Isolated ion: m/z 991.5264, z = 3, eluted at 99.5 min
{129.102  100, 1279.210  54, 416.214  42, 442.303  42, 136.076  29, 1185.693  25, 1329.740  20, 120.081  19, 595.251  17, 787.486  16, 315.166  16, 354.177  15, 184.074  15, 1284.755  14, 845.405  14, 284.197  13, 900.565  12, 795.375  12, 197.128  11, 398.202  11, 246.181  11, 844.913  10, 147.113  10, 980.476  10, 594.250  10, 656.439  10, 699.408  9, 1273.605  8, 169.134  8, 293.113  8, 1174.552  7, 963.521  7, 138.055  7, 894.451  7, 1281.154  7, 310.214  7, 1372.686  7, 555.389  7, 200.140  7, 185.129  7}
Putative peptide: DAKTPEEIRDGFTEVVGDLLMTLPVVK, probability 0.99
Modified residues: none
Precursor error: -0.1 ppm
Explained intensity: 62%
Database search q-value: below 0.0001
Source protein: Carboxylic ester hydrolase (ces3, A0A8P4KE00)
Peak identities:
{129.102  100 <y1-18>, 1279.210  54 <?>, 416.214  42 <b4>, 442.303  42 <y4>, 136.076  29 <?>, 1185.693  25 <y11>, 1329.740  20 <?>, 120.081  19 <F immonium>, 595.251  17 <?>, 787.486  16 <y7>, 315.166  16 <b3>, 354.177  15 <?>, 184.074  15 <?>, 1284.755  14 <y12>, 845.405  14 <?>, 284.197  13 <?>, 900.565  12 <y8>, 795.375  12 <b14^2>, 197.128  11 <int PV>, 398.202  11 <b4-18>, 246.181  11 <y2>, 844.913  10 <b15^2>, 147.113  10 <y1>, 980.476  10 <b18^2>, 594.250  10 <?>, 656.439  10 <y6>, 699.408  9 <?>, 1273.605  8 <?>, 169.134  8 <int PV-28>, 293.113  8 <?>, 1174.552  7 <?>, 963.521  7 <?>, 138.055  7 <?>, 894.451  7 <b16^2>, 1281.154  7 <?>, 310.214  7 <int LPV>, 1372.686  7 <?>, 555.389  7 <y5>, 200.140  7 <int AK>, 185.129  7 <?>}

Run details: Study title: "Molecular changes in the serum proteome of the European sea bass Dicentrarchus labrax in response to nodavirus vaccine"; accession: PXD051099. Taxon: Dicentrarchus labrax. The sample: material: blood serum. The protein sample was treated with trypsin for digestion. Tandem mass spectra were obtained on Orbitrap Exploris 480.